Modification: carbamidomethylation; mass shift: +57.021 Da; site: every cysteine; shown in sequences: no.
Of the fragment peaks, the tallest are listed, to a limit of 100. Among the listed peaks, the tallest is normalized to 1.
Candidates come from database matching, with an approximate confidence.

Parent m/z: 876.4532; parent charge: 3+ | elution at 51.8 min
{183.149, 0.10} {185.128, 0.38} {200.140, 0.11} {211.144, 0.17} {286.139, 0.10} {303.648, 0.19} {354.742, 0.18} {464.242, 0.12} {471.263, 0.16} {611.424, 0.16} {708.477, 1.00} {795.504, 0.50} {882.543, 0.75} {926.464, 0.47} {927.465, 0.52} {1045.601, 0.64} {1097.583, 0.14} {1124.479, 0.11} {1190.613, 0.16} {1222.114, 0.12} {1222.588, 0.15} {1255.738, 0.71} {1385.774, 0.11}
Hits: {"AIADSM(+15.99)YAEFKEPLYSSPPLLLR": 0.90}
Modifications: oxidation on M6 | Calculated monoisotopic mass: 2626.3353 Da | Mass error: +0.9 ppm | Bonds covered: 7 of 22 | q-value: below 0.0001 | Species: Amycolatopsis mediterranei | Measured neutral mass: 2626.338 Da | Order not fixed by the main ion series: A1-I2, A3-E12, P13-L14, P19-R23
Explained peaks:
int. PL-CO 183.149
b(2)+ 185.128
int. PL 211.144
y(6)++ 354.742
y(5)+ 611.424
y(6)+ 708.477
y(7)+ 795.504
y(8)+ 882.543
y(9)+ 1045.601
y(21)++ 1222.114
y(11)+ 1255.738

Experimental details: Species sampled: Amycolatopsis mediterranei S699. Sample conditions: material: cells. Digested with trypsin. Spectra were acquired on Q Exactive.